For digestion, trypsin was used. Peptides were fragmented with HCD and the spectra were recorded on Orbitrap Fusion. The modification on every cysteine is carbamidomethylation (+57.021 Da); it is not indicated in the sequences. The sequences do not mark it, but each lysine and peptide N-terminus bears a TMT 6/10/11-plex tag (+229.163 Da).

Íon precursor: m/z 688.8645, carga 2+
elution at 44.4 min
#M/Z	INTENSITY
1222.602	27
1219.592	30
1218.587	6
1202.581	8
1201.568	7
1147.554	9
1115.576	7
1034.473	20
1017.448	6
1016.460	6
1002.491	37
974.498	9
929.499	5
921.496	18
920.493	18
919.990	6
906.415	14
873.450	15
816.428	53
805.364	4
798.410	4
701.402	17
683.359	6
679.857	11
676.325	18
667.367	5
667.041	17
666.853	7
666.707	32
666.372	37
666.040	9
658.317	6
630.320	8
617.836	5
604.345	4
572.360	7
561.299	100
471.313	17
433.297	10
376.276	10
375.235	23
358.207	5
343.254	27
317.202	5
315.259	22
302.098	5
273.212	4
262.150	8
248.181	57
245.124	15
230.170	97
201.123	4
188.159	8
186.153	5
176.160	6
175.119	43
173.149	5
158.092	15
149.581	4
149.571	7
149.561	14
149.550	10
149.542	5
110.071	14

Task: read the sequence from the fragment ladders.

Precursor: m/z 688.8645; charge: 2+; neutral mass: 1375.714 Da.

y series, C-terminal residue first, counted from water plus a proton (19.018):
y1 175.119: +156.101 = R
y2 262.150: +87.031 = S
y3 375.235: +113.085 = L/I
y(n) 561.299: +186.064 = possibly W, or A + D, or E + G
y(n) 676.325: +115.026 = possibly D
y(n) 805.364: +129.039 = E
y(n) 906.415: +101.051 = T
y(n) 1034.473: +128.058 = Q
From the last y ion to the intact peptide (MH+): 342.25 = L/I with the terminal +229.16

Reading from the N-terminal end, the b series starts at a proton (1.007):
b1 343.254: +342.247 = L/I with the terminal +229.16
b2 471.313: +128.059 = Q
b3 572.360: +101.047 = T
b4 701.402: +129.042 = E
b5 816.428: +115.026 = possibly D
b6 873.450: +57.022 = G
b7 1002.491: +129.041 = E
b8 1115.576: +113.085 = L/I
Beyond the last b ion, up to the whole peptide (MH+, less water): 243.14 = possibly R + S

Sequence with mass gaps: LQTE(115.026 Da)GELSR. Any L could be I.

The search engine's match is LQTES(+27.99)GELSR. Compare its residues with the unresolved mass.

S(+27.99) weighs 115.027, for the gap of 115.026.
Total: 1375.715 Da calculated, 1375.714 Da from the precursor.

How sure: highly likely
Peak identities: 175.12 -> y1, 262.15 -> y2, 375.24 -> y3, 561.30 -> y5, 676.33 -> y6, 805.36 -> y7, 906.42 -> y8, 1034.47 -> y9, 343.25 -> b1, 471.31 -> b2, 572.36 -> b3, 701.40 -> b4, 816.43 -> b5, 873.45 -> b6, 1002.49 -> b7, 1115.58 -> b8, 158.09 -> y1-NH3, 245.12 -> y2-NH3, 358.21 -> y3-NH3, 658.32 -> y6-H2O, 1016.46 -> y9-H2O, 1017.45 -> y9-NH3, 315.26 -> a1, 974.50 -> a7, 679.86 -> prec-H2O 2+, 201.12 -> LS internal, 302.10 -> ES(+27.99)G internal, 230.17 -> whole tag